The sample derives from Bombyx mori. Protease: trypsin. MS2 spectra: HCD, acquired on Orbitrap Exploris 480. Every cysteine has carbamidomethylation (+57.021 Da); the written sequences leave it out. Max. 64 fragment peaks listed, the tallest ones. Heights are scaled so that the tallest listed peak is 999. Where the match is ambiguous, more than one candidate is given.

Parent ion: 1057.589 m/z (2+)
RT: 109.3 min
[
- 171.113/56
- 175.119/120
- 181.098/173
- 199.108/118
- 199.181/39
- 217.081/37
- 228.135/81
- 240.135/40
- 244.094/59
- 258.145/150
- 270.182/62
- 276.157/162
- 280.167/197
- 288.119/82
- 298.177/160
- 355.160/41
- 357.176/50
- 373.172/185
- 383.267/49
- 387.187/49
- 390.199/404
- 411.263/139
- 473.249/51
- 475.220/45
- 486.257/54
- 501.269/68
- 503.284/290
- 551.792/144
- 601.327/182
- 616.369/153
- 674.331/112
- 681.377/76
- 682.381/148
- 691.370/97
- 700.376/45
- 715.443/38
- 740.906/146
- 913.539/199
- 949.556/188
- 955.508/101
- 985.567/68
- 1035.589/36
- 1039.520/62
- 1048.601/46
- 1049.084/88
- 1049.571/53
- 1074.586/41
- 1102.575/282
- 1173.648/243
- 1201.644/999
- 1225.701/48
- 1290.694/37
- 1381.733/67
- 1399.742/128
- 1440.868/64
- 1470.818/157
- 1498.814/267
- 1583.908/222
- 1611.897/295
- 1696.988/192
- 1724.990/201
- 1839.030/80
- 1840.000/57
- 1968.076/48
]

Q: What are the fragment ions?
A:
- y2, 276.157
- y3, 390.199
- y4, 503.284
- y5, 616.369
- y6, 715.443
- y8, 913.539
- y17^2, 949.556
- b2, 217.081
- b3, 288.119
- b4, 387.187
- b6, 674.331
- b9, 955.508
- b10, 1102.575
- b10^2, 551.792
- b11, 1201.644
- b11^2, 601.327
- b13, 1399.742
- b13^2, 700.376
- b14, 1498.814
- b15, 1611.897
- b16, 1724.990
- b17, 1839.030
- b18, 1968.076
- y2-H2O, 258.145
- y3-NH3, 373.172
- y4-NH3, 486.257
- b13-H2O, 1381.733
- b13-H2O^2, 691.370
- b14-H2O^2, 740.906
- a10, 1074.586
- a11, 1173.648
- a14, 1470.818
- a15, 1583.908
- a16, 1696.988
- prec-NH3^2, 1049.084
- AV internal, 171.113
- PT-H2O internal, 181.098
- PT internal, 199.108
- IN internal, 228.135
- NE internal, 244.094
- VPT-H2O internal, 280.167
- VPT internal, 298.177
- INE internal, 357.176
- PTVI internal, 411.263

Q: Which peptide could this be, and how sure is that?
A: TDAVMRPLAFVPTVIINEK
Probability: 0.99

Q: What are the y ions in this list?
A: y2, y3, y4, y5, y6, y8 and y17.

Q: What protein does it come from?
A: Lysosomal thiol reductase IP30 (692888, A0A8R2G8H0), residues 197 to 215.

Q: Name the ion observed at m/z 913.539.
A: It is y8 at m/z 913.539: the last 8 residues (PTVIINEK), charge 1+.